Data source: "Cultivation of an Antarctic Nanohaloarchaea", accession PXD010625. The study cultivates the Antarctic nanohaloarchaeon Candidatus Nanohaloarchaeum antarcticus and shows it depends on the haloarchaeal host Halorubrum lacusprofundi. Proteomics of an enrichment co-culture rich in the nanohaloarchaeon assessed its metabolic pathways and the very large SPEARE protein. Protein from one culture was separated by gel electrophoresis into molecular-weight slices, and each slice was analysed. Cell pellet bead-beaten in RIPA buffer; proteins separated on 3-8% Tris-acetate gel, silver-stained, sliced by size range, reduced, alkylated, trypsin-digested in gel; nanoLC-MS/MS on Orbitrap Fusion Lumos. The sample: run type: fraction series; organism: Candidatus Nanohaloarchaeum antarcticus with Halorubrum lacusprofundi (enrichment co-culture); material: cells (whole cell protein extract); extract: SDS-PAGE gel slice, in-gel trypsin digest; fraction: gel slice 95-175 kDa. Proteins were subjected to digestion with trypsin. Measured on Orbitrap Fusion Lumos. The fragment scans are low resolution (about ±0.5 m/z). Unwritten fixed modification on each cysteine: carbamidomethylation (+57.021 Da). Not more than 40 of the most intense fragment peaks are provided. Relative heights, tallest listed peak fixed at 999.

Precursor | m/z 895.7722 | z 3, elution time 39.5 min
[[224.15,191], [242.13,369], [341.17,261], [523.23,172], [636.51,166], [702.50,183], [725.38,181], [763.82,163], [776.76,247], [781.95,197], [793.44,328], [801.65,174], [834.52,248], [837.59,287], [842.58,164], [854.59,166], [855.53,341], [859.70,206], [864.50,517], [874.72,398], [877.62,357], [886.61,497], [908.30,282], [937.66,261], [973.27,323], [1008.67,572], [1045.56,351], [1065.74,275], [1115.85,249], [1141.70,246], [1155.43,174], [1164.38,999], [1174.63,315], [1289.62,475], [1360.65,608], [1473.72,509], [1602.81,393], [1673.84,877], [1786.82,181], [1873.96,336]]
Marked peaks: 793.44: y7 | 908.30: y8 +D | 1045.56: y9 +H | 523.23: y9^2 | 1174.63: y10 +E | 1289.62: y11 +D | 1360.65: y12 +A | 1473.72: y13 +L | 1602.81: y14 +E | 801.65: y14^2 | 1673.84: y15 +A | 837.59: y15^2 | 1786.82: y16 +I | 1873.96: y17 +S | 937.66: y17^2 | 973.27: y18^2 +A | 1008.67: y19^2 +A | 1115.85: y21^2 +TI | 1164.38: y22^2 +P | 776.76: y22^3 | 242.13: b3-H2O | 341.17: b4-H2O
Potential peptides:
#1 GTTVPTIAASIAELADEHDMSTEAVR (0.99)
Modifications: none
Precursor mass error: -0.6 ppm
Intensity explained: 65%
Backbone bonds with an ion: 15 of 25
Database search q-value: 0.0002
Neutral mass: 2684.295 Da